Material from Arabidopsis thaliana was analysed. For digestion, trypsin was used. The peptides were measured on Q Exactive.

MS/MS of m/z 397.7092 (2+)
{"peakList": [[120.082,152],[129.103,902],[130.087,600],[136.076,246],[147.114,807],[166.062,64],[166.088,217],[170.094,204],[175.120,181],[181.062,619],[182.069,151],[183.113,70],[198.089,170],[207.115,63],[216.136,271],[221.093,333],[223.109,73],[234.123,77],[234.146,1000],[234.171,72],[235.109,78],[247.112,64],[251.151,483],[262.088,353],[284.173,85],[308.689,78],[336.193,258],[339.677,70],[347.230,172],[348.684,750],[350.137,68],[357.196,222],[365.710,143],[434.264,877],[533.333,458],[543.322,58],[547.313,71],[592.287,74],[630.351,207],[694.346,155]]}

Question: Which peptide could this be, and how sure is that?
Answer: NM[Oxidation]VSISK
Estimated probability: 99%
Competing matches: none

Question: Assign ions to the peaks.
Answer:
| m/z | ion |
|---|---|
| 234.146 | y_2 |
| 129.103 | y_1-H2O |
| 434.264 | y_4 |
| 147.114 | y_1 |
| 130.087 | y_1-NH3 |
| 533.333 | y_5 |
| 262.088 | b_2 |
| 216.136 | y_2-H2O |
| 347.230 | y_3 |
| 198.089 | b_2-CH4SO |
| 365.710 | p-CH4SO 2+ |
| 247.112 | M[Oxidation]V internal |

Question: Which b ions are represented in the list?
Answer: b2.

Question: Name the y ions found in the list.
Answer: y1, y2, y3, y4 and y5.

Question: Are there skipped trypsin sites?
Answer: None present.